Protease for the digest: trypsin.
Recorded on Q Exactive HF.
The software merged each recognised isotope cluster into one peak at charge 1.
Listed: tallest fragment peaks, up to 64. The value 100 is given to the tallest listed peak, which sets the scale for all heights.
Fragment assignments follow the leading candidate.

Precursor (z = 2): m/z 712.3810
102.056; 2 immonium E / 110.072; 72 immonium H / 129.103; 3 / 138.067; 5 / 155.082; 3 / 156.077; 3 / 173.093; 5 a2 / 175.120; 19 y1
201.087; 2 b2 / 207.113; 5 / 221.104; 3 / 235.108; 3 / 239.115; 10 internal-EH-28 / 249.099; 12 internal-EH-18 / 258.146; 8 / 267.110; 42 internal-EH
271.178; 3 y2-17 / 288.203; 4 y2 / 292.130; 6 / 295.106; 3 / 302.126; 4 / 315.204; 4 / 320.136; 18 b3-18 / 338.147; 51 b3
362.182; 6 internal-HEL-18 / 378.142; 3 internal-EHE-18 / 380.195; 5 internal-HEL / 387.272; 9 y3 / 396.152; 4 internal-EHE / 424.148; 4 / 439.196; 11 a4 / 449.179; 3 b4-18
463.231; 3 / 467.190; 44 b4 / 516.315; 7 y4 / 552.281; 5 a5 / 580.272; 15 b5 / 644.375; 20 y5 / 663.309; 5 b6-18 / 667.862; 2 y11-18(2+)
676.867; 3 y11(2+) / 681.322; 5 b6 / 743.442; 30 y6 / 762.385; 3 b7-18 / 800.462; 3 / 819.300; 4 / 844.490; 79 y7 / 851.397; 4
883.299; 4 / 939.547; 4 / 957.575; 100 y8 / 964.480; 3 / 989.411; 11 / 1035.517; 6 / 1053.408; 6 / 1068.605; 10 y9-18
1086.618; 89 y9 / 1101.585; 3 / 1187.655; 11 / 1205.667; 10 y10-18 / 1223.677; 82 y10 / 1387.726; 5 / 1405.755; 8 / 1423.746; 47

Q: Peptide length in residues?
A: A total of 12 residues.

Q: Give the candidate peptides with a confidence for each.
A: AEHELTVQEVLR
ID confidence: 99%

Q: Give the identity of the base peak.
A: That's y8 at m/z 957.575, in other words the last 8 residues (LTVQEVLR), charge 1+.

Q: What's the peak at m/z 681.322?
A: m/z 681.322 is labelled b6, which refers to the first 6 residues (AEHELT), charge 1+.

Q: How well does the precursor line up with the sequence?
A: We calculate m/z 712.3806, so the error is +0.5 ppm.

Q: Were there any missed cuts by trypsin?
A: None were missed.